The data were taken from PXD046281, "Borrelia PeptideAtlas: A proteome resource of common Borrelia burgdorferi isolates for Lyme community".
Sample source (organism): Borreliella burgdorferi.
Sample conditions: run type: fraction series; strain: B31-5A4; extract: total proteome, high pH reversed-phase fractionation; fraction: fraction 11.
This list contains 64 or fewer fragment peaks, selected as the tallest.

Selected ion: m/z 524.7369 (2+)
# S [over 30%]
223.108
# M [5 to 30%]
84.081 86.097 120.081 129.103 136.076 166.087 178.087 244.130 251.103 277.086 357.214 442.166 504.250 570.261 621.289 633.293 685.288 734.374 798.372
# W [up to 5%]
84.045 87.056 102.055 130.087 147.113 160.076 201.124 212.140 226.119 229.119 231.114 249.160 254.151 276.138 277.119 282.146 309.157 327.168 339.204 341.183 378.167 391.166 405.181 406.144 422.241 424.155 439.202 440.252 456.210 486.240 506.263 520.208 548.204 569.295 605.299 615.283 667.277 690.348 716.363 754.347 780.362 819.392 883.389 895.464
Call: SYIDKM(ox)EF
Assignment confidence: confident, 99%
Alternative assignments: n/a
Modifications: oxidation on M6
Molecular formula: C47H69N9O16S
Error: +0.9 ppm
Observed mass: 1047.459 Da
Residues the ladder does not order: S1-Y2
Labelled peaks: 84.045: imm(E-H2O) | 84.081: imm(K-NH3) | 86.097: imm(L/I) | 102.055: imm(E) | 120.081: imm(F) | 136.076: imm(Y) | 166.087: y1 | 201.124: int(ID-CO) | 223.108: a2 | 229.119: int(ID) | 244.130: int(DK) | 251.103: b2 | 276.138: int(KM(ox)) | 277.086: int(M(ox)E) | 277.119: y2-H2O | 357.214: int(IDK) | 378.167: y3-CH4SO | 391.166: int(DKM(ox)) | 405.181: int(KM(ox)E) | 424.155: y3-H2O | 442.166: y3 | 504.250: int(IDKM(ox)) | 506.263: y4-CH4SO | 520.208: int(DKM(ox)E) | 570.261: y4 | 621.289: y5-CH4SO | 667.277: y5-H2O | 685.288: y5 | 690.348: b6-CH4SO | 734.374: y6-CH4SO | 754.347: b6 | 780.362: y6-H2O | 798.372: y6 | 819.392: b7-CH4SO | 883.389: b7